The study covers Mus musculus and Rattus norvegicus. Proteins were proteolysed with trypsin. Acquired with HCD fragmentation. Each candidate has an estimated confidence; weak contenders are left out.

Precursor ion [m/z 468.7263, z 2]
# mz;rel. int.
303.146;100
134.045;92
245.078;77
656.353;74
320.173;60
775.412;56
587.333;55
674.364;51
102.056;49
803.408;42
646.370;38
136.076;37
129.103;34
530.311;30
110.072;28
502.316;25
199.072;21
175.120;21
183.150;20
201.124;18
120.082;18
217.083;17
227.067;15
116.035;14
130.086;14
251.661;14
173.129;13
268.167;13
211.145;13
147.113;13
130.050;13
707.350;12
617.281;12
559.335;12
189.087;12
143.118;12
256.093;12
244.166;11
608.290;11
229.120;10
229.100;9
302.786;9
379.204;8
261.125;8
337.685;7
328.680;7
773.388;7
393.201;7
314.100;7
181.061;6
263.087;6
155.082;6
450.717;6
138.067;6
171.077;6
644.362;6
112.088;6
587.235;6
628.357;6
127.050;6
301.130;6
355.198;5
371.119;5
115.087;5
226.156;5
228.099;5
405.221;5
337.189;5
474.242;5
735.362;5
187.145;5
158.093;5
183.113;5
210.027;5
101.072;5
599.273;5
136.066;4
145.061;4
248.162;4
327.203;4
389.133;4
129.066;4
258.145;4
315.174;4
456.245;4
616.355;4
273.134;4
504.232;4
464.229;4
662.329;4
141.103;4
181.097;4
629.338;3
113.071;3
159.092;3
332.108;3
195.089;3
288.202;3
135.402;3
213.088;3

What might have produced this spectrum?
YRPLGSED
Match probability: 99%

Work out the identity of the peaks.
102.056 -> imm E, 112.088 -> imm R-NH3, 116.035 -> y1-H2O, 127.050 -> internal GS-H2O, 134.045 -> y1, 136.076 -> imm Y, 145.061 -> internal GS, 183.150 -> internal PL-CO, 189.087 -> internal SE-CO, 199.072 -> internal SE-H2O, 211.145 -> internal PL, 217.083 -> internal SE, 245.078 -> y2-H2O, 258.145 -> internal LGS, 263.087 -> y2, 268.167 -> internal PLG, 303.146 -> b2-NH3, 320.173 -> b2, 328.680 -> b6-H2O²⁺, 332.108 -> y3-H2O, 337.685 -> b6²⁺, 355.198 -> internal PLGS, 389.133 -> y4-H2O, 393.201 -> b7-H2O²⁺, 502.316 -> a4, 530.311 -> b4, 559.335 -> a5, 587.333 -> b5, 599.273 -> y6-H2O, 617.281 -> y6, 646.370 -> a6, 656.353 -> b6-H2O, 674.364 -> b6, 773.388 -> y7, 775.412 -> a7, 803.408 -> b7